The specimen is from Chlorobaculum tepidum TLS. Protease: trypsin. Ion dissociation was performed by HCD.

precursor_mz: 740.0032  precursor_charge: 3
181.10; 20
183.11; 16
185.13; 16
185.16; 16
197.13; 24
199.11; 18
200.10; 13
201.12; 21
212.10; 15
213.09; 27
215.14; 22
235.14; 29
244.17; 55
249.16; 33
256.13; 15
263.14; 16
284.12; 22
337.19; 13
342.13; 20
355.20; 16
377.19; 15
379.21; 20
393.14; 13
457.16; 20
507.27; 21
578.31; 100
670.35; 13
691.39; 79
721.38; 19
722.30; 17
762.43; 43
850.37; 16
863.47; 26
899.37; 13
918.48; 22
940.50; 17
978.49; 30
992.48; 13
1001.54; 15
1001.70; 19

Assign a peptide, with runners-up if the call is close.
YVNFM[Oxidation]NNPDEDTAIAQFGR
Match confidence: very strong
Alternative assignments: n/a

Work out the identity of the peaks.
m/z 185.13: AI internal
m/z 200.10: AQ internal
m/z 212.10: NP internal
m/z 213.09: PD internal
m/z 235.14: a2
m/z 263.14: b2
m/z 342.13: PDE internal
m/z 377.19: b3
m/z 379.21: y3
m/z 457.16: PDED internal
m/z 507.27: y4
m/z 578.31: y5
m/z 691.39: y6
m/z 762.43: y7
m/z 863.47: y8
m/z 899.37: b7
m/z 978.49: y9

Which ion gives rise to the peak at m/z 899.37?
Assignment for m/z 899.37: b7, i.e. the first 7 residues (YVNFMNN), charge 1+.

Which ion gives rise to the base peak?
mz=578.31; ion=y5; description=the last 5 residues (AQFGR), charge 1+